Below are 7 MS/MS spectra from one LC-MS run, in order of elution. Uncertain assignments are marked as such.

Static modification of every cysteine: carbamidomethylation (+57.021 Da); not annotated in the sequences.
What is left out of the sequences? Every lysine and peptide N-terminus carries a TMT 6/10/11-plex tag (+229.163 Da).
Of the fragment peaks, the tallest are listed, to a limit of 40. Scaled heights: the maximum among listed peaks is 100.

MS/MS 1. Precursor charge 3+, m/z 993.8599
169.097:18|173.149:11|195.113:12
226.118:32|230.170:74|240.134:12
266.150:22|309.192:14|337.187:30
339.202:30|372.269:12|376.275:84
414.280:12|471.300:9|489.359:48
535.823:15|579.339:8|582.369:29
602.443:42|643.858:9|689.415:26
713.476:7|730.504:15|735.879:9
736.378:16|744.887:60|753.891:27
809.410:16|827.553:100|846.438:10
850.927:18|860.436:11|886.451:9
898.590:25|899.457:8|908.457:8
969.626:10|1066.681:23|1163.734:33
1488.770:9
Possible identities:
- KRES[+79.9663]ESESDETPPAAPQLIK, probability 98%
Neutral mass: 2978.558 Da
Peak identities: 376.275 y1 | 489.359 y2 | 602.443 y3 | 730.504 y4 | 827.553 y5 | 414.280 y5++ | 898.590 y6 | 969.626 y7 | 1066.681 y8 | 1163.734 y9 | 582.369 y9++ | 372.269 b2++ | 713.476 y4-NH3 | 471.300 b4-H3PO4++ | 535.823 b5-H3PO4++ | 579.339 b6-H3PO4++ | 643.858 b7-H3PO4++ | 1488.770 b9-H3PO4 | 744.887 b9-H3PO4++ | 809.410 b10-H3PO4++ | 908.457 b12-H3PO4++ | 169.097 internal-PA | 195.113 internal-PP | 226.118 internal-PQ | 240.134 internal-PAA | 266.150 internal-PPA | 337.187 internal-PPAA | 339.202 internal-PQL | 230.170 whole tag

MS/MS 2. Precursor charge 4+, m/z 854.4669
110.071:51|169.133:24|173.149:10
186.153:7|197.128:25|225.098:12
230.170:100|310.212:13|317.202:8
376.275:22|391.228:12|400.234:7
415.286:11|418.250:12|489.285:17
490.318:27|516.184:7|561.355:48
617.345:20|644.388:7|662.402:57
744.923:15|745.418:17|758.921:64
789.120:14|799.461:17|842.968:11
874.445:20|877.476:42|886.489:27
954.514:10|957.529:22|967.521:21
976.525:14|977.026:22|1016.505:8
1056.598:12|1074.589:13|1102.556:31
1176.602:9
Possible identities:
- STAQQELDGKPAS[+79.9663]PTPVIVASHTANK, probability 80%
- STAQQELDGKPASPT[+79.9663]PVIVASHTANK, probability 10%
The fragments leave the site open.
Neutral mass: 3413.838 Da
Peak identities (best match): 376.275 y1 | 490.318 y2 | 561.355 y3 | 662.402 y4 | 799.461 y5 | 400.234 y5++ | 886.489 y6 | 957.529 y7 | 1056.598 y8 | 317.202 b1 | 418.250 b2 | 489.285 b3 | 617.345 b4 | 874.445 b6 | 1102.556 b8 | 758.921 b10++ | 842.968 b12++ | 644.388 y4-H2O | 391.228 y5-H2O++ | 877.476 b13-H3PO4++ | 976.525 b15-H3PO4++ | 1016.505 b15-H2O++ | 1074.589 b17-H3PO4++ | 169.133 internal-PV-CO | 197.128 internal-PV | 225.098 internal-SH | 310.212 internal-PVI | 415.286 internal-GK | 110.071 imm. H | 230.170 whole tag | 977.026 b15-H3PO4++ isotope

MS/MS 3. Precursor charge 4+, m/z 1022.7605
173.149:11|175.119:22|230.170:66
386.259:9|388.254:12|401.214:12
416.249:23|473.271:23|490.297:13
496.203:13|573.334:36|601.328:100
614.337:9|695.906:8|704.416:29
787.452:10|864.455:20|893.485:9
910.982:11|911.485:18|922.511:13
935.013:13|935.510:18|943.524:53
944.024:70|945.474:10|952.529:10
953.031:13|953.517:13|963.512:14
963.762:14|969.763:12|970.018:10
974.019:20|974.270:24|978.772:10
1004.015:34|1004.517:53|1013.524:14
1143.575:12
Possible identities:
- WGQPPS[+79.9663]PTPVPRPPDADPNTPS[+79.9663]PKPLEGRPER, probability 70%
- WGQPPSPT[+79.9663]PVPRPPDADPNTPS[+79.9663]PKPLEGRPER, probability 15%
The fragments leave the site open.
Neutral mass: 4087.013 Da
Peak identities (best match): 175.119 y1 | 401.214 y3 | 614.337 y5 | 953.517 y8 | 704.416 y10++ | 416.249 b1 | 473.271 b2 | 601.328 b3 | 935.510 y8-H2O | 695.906 y10-NH3++ | 787.452 y12-H3PO4++ | 943.524 y15-H3PO4++ | 864.455 b6-H3PO4 | 910.982 b15-H3PO4++ | 1004.015 b17-H3PO4++ | 388.254 a1 | 573.334 a3 | 496.203 internal-PPDAD | 230.170 whole tag | 911.485 b15-H3PO4++ isotope | 944.024 y15-H3PO4++ isotope | 1004.517 b17-H3PO4++ isotope

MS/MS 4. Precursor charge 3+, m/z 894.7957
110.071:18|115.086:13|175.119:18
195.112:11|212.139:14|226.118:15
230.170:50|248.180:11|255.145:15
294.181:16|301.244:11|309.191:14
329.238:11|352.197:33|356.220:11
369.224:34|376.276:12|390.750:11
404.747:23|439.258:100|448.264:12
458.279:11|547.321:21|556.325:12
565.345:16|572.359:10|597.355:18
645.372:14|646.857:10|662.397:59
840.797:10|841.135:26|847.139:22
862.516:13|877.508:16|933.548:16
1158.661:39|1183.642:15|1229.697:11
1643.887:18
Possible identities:
- VERPPS[+79.9663]PFSM[+15.9949]APQASLPPVPPR, probability 95%
- VERPPSPFS[+79.9663]M[+15.9949]APQASLPPVPPR, probability 5%
The fragments leave the site open.
Neutral mass: 2681.365 Da
Peak identities (best match): 175.119 y1 | 369.224 y3 | 565.345 y5 | 662.397 y6 | 862.516 y8 | 933.548 y9 | 1158.661 y11 | 1229.697 y12 | 329.238 b1 | 458.279 b2 | 356.220 b4++ | 404.747 b5++ | 255.145 y2-NH3 | 352.197 y3-NH3 | 645.372 y6-NH3 | 1643.887 y16-CH4SO | 597.355 b3-NH3 | 877.508 b6-H3PO4 | 439.258 b6-H3PO4++ | 301.244 a1 | 195.112 internal-PP | 226.118 internal-PQ | 294.181 internal-PPV | 230.170 whole tag

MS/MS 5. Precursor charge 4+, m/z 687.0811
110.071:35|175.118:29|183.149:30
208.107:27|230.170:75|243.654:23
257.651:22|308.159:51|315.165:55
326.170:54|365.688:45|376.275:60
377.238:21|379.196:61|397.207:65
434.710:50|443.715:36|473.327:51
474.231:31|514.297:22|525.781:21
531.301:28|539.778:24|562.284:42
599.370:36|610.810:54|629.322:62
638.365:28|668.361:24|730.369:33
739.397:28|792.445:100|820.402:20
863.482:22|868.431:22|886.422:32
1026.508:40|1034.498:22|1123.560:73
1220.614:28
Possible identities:
- FHDTSS[+79.9663]PLMVTPPSAEAHWAVR, probability 70%
- FHDTS[+79.9663]SPLMVTPPSAEAHWAVR, probability 25%
The fragments leave the site open.
Neutral mass: 2744.295 Da
Peak identities (best match): 175.118 y1 | 531.301 y4 | 668.361 y5 | 739.397 y6 | 868.431 y7 | 1026.508 y9 | 1123.560 y10 | 562.284 y10++ | 1220.614 y11 | 610.810 y11++ | 377.238 b1 | 514.297 b2 | 257.651 b2++ | 629.322 b3 | 315.165 b3++ | 730.369 b4 | 365.688 b4++ | 326.170 y5-NH3++ | 886.422 b6-H3PO4 | 443.715 b6-H3PO4++ | 110.071 imm. H | 230.170 whole tag

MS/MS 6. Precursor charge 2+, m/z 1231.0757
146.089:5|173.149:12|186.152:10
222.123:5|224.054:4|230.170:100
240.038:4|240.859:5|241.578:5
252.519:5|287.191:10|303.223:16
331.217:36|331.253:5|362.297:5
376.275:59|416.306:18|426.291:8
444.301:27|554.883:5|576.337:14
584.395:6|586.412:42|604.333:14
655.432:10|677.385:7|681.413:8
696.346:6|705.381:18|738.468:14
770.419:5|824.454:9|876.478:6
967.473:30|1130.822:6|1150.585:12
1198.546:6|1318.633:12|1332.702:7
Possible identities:
- TICTFDSSGFESM[+15.9949]S[+79.9663]PIK, probability 95%
Neutral mass: 2460.137 Da
Peak identities: 376.275 y1 | 586.412 y3 | 331.217 b1 | 444.301 b2 | 604.333 b3 | 705.381 b4 | 967.473 b6 | 655.432 y4-H3PO4 | 426.291 b2-H2O | 303.223 a1 | 416.306 a2 | 576.337 a3 | 677.385 a4 | 230.170 whole tag

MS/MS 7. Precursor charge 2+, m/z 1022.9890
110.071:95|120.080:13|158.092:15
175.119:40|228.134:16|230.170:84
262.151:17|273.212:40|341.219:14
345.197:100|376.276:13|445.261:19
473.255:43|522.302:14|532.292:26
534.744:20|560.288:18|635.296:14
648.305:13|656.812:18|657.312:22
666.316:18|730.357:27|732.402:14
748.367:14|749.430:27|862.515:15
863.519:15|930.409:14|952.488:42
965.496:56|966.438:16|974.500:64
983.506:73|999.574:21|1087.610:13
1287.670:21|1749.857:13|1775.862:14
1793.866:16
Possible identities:
- DQSTSMS[+79.9663]HINLLFSR, probability 90%
Neutral mass: 2043.963 Da
Peak identities: 175.119 y1 | 262.151 y2 | 522.302 y4 | 749.430 y6 | 862.515 y7 | 999.574 y8 | 345.197 b1 | 473.255 b2 | 560.288 b3 | 748.367 b5 | 158.092 y1-NH3 | 732.402 y6-NH3 | 730.357 b5-H2O | 656.812 b10-H3PO4++ | 445.261 a2 | 532.292 a3 | 228.134 internal-IN | 341.219 internal-INL | 110.071 imm. H | 120.080 imm. F | 230.170 whole tag | 657.312 b10-H3PO4++ isotope | 863.519 y7 isotope

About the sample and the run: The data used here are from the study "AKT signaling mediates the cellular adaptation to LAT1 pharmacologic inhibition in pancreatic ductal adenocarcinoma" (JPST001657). Sample organism: Homo sapiens. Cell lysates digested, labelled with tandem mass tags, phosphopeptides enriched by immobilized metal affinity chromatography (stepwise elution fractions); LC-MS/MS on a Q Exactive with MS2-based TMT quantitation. The peptides result from digestion with trypsin. Mass spectrometer: Q Exactive.